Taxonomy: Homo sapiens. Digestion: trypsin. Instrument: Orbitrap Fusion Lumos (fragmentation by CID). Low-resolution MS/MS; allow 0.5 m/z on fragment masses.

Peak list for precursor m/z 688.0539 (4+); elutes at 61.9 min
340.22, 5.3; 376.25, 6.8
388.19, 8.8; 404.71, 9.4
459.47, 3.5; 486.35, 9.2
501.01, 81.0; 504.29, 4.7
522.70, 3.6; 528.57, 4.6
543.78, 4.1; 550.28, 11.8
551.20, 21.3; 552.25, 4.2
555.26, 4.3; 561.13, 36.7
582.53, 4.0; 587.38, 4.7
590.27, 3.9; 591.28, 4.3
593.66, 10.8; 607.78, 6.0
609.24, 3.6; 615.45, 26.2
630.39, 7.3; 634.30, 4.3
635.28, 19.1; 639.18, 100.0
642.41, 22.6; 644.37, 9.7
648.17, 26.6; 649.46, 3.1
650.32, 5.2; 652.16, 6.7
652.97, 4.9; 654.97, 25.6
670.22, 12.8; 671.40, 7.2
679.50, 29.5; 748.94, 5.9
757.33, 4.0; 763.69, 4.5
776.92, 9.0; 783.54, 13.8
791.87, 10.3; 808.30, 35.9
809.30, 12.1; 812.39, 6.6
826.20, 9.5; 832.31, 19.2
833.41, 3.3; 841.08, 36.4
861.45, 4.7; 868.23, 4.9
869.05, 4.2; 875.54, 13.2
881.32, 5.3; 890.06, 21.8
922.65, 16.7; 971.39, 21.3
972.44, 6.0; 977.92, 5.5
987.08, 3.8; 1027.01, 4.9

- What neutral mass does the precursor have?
  The calculation (m/z − 1.00728) × 4 returns 2748.186 Da.

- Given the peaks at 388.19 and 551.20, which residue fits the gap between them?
  A difference of 163.01 is observed; it matches tyrosine (Y), residue mass 163.06.

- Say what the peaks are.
  501.01  y6++
550.28  y7++
748.94  y10++
832.31  y11++
890.06  y12++
593.66  y12+++
648.17  y13+++
388.19  b2
551.20  b3
808.30  b5
486.35  b6++
875.54  b12++
783.54  y11-H3PO4++
841.08  y12-H3PO4++
561.13  y12-H3PO4+++
922.65  y13-H3PO4++
987.08  y14-H3PO4++
776.92  b11-H3PO4++
826.20  b12-H3PO4++ or b11++
971.39  b6 or y13++
552.25  b3 M+1
809.30  b5 M+1

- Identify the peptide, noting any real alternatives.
  [TMT6plex]-SAYQEYDS[Phospho]DS[Phospho]DVPEELK[TMT6plex]R, probability 99%

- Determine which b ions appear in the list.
  b2, b3, b5, b6 and b12.